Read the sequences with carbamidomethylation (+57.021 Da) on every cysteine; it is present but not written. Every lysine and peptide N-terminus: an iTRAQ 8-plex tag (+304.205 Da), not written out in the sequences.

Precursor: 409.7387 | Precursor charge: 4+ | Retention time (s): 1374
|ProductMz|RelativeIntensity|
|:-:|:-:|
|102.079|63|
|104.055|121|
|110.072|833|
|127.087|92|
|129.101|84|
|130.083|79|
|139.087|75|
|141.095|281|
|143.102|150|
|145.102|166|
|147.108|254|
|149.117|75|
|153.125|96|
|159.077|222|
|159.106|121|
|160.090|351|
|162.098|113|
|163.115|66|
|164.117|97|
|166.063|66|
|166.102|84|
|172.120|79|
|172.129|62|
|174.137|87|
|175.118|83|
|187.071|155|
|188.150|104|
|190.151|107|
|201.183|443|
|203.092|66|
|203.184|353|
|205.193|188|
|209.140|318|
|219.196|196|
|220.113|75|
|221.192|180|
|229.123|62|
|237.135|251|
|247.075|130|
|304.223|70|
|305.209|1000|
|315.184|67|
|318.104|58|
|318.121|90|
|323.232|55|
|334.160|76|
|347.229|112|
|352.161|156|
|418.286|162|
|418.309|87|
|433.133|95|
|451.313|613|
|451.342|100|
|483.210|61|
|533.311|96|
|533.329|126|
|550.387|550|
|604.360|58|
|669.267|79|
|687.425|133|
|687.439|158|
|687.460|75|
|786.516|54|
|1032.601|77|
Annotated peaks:
ion	m/z
imm. H	110.07
y1	451.31
y2	550.39
y3	687.44
int(DVH)	352.16
b2	533.33
imm. M	104.06
y6	1032.60
b3	604.36
y4	786.52
Top hit: IDAMDVHVK 0.99
Mods: only the fixed ones
Monoisotopic mass: 1634.9275 Da
Protein match: Prolow-density lipoprotein receptor-related protein 1 (Lrp1, Q91ZX7)
Residues: 3903-3911
Organism: Mus musculus
Observed mass: 1634.926 Da
Order not shown by the fragments: I1-D2, M4-D5

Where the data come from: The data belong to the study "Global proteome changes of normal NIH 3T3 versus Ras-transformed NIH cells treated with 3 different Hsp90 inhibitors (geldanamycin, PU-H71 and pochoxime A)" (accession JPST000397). The biological source of the sample is Mus musculus. Conditions of this sample: material: cultured fibroblast cells; time: 24 h treatment; medium: DMEM with 10% fetal bovine serum; mixed in run: normal NIH-3T3 and Ras-transformed NIH-3T3 cells treated with vehicle (DMSO), geldanamycin, PU-H71 or pochoxime A. Digestion enzyme: trypsin. The instrument was TripleTOF 5600.